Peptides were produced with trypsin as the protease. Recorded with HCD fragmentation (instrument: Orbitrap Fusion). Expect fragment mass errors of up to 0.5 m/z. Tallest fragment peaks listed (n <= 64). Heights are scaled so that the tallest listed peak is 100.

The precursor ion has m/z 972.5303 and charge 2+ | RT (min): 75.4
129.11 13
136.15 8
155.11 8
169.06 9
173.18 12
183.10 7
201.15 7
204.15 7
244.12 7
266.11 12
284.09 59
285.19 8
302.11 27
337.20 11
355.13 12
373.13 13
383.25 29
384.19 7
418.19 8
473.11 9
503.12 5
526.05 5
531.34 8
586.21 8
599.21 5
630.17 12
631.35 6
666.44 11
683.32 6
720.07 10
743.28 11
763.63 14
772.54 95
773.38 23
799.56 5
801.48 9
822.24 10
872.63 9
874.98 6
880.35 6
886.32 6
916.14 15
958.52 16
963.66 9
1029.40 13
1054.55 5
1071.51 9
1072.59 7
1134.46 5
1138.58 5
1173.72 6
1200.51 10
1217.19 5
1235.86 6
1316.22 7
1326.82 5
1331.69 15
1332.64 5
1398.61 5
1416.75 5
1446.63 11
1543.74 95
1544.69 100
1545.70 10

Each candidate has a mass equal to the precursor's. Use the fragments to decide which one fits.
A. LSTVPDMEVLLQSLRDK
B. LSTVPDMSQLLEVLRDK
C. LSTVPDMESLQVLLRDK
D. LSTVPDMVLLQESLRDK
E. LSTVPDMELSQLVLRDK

Candidate E. Matching b and y ions: 15 for A, 15 for B, 15 for C, 15 for D and 17 for E.

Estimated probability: 0.99
Peak labels:
a2	173.18
b2-H2O	183.10
b2	201.15
y2-H2O	244.12
b3-H2O	284.09
b3	302.11
a4	373.13
b4-H2O	383.25
b4-H2O M+1	384.19
y3	418.19
y4	531.34
y5	630.17
y5 M+1	631.35
y11++	666.44
y6	743.28
y13++	772.54
y15++	872.63
y16++	916.14
y8	958.52
precursor-H2O++	963.66
y9-NH3	1054.55
y9	1071.51
y9 M+1	1072.59
y10	1200.51
y11	1331.69
y11 M+1	1332.64
y12	1446.63
y13	1543.74
y13 M+1	1544.69